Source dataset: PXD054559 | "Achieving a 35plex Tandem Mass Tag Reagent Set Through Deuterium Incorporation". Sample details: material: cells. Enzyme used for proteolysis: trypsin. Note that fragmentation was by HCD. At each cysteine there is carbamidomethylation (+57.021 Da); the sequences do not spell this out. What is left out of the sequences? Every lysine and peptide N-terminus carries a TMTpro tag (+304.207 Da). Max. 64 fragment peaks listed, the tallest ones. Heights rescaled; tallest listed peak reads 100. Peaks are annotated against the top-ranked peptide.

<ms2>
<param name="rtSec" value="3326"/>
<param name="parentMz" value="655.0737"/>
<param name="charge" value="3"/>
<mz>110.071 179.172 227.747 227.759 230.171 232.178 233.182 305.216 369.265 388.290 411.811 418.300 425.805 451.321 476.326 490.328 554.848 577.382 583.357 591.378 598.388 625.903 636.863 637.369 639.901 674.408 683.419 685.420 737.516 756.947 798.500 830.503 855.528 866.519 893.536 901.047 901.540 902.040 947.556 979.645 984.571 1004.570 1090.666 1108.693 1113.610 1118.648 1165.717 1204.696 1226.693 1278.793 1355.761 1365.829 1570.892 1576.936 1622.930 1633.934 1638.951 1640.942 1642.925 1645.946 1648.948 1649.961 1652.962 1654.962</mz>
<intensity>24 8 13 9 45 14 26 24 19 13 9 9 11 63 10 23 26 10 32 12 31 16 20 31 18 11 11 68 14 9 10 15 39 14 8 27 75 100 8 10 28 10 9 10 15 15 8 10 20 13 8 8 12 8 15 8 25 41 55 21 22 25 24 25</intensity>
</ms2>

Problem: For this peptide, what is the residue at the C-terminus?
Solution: Lysine (K).

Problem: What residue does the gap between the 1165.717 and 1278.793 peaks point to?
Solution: Gap: 113.076 | Match: leucine or isoleucine (L/I) | Residue mass: 113.084

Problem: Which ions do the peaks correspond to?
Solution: y3 at 685.420, y1 at 451.321, y5 at 855.528, b5^2 at 583.357, y2 at 598.388, y6 at 984.571, b4^2 at 554.848, tag ion at 305.216, b3^2 at 490.328, y8 at 1226.693, b1^2 at 369.265, b6^2 at 639.901, y7 at 1113.610, b1 at 737.516, b6 at 1278.793, b7-H2O^2 at 674.408, b7^2 at 683.419, b2^2 at 425.805, b4 at 1108.693, b3 at 979.645, y4 at 798.500, b8^2 at 756.947, b4-H2O at 1090.666, b5 at 1165.717, b7 at 1365.829

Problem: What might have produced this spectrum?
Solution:
* KLEEGISFK (prob. 99%)

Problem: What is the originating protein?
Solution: Tigger transposable element-derived protein 2 (TIGD2, Q4W5G0), residues 21 to 29.